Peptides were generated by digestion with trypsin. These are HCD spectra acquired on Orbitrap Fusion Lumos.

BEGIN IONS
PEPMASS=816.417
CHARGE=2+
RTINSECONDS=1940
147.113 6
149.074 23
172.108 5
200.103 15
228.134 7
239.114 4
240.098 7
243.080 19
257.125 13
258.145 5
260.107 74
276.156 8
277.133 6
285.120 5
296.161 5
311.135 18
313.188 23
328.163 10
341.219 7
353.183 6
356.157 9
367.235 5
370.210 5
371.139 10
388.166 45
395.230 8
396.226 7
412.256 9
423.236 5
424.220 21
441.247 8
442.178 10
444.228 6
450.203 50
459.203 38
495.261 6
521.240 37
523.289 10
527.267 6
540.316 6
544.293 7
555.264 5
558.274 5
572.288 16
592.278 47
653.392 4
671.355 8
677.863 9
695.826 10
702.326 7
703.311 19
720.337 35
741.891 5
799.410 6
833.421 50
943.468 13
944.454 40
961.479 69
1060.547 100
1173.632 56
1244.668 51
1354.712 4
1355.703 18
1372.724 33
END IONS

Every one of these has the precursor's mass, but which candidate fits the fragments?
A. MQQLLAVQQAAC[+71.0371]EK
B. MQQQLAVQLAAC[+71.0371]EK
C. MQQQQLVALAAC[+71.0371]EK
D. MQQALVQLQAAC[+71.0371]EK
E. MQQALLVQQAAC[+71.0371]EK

D: MQQALVQLQAAC[+71.0371]EK. The number of matched b and y ions is 10 for A, 11 for B, 9 for C, 18 for D and 14 for E.

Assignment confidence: probable, 90%
Annotation: y9 at 1060.547 | b2 at 260.107 | y8 at 961.479 | y10 at 1173.632 | y11 at 1244.668 | y7 at 833.421 | y3 at 450.203 | y5 at 592.278 | b3 at 388.166 | y8-NH3 at 944.454 | b4 at 459.203 | y4 at 521.240 | y6 at 720.337 | y12 at 1372.724 | QAL internal at 313.188 | y6-NH3 at 703.311 | b2-NH3 at 243.080 | y12-NH3 at 1355.703 | b5 at 572.288 | QA internal at 200.103 | QQ internal at 257.125 | y8-H2O at 943.468 | b3-NH3 at 371.139 | QQA internal at 328.163 | b4-NH3 at 442.178 | QALV internal at 412.256 | y12-H2O++ at 677.863 | QQAL internal at 441.247 | b6 at 671.355 | y2 at 276.156 | y6-H2O at 702.326 | VQ internal at 228.134 | LVQ internal at 341.219 | a5 at 544.293 | y1 at 147.113 | b7 at 799.410 | QLQ internal at 370.210 | b5-NH3 at 555.264 | y2-H2O at 258.145 | y13-H2O++ at 741.891 | QA-CO internal at 172.108 | y12-H2O at 1354.712